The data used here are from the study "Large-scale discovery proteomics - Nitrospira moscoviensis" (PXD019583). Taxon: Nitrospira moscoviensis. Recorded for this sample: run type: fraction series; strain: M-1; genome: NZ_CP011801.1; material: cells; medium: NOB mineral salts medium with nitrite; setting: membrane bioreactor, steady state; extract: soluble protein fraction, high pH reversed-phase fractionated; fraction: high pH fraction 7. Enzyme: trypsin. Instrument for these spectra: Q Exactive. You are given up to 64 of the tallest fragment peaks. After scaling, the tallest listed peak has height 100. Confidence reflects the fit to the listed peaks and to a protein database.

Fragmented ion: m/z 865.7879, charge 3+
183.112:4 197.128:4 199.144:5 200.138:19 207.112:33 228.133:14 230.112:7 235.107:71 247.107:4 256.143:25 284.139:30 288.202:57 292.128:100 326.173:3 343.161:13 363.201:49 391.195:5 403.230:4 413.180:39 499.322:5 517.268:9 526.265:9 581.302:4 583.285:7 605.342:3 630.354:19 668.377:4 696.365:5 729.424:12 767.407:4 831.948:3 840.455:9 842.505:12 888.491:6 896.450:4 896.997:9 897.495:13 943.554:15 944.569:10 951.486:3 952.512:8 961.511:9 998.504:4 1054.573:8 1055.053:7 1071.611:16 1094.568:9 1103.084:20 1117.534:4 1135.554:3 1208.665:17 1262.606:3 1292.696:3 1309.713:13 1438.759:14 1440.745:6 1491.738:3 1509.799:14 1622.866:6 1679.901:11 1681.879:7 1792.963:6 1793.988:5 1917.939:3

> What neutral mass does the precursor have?
Evaluating 3 × (m/z − 1.00728) gives 2594.342 Da.

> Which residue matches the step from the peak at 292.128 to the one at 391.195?
The match is valine (V): gap 99.067, residue mass 99.068.

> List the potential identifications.
YAGVPWELGLAETHQTLVLNDLR
Match confidence: almost certain, 99%

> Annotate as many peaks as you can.
197.128  internal VP
200.138  internal LN-CO
207.112  a2
228.133  internal LN
230.112  internal QT
235.107  b2
256.143  internal PW-CO
284.139  internal PW
288.202  y2
292.128  b3
343.161  internal LND
363.201  a4
391.195  b4
403.230  y3
413.180  internal PWE
517.268  y4
526.265  internal PWEL
583.285  internal PWELG
630.354  y5
696.365  internal PWELGL
729.424  y6
831.948  y15-NH3(2+)
840.455  y15(2+)
842.505  y7
888.491  y16-NH3(2+)
896.997  y16(2+)
897.495  y16(2+) M+1
943.554  y8
952.512  y17-H2O(2+)
961.511  y17(2+)
1071.611  y9
1094.568  y19-NH3(2+)
1103.084  y19(2+)
1208.665  y10
1292.696  y11-NH3
1309.713  y11
1438.759  y12
1509.799  y13
1622.866  y14
1679.901  y15
1792.963  y16

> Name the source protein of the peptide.
Glutamate synthase [NADPH] large chain (gltB, A0A0K2GHL8), residues 1067 to 1089.

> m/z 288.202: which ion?
The m/z 288.202 peak is y2, meaning the last 2 residues (LR), charge 1+.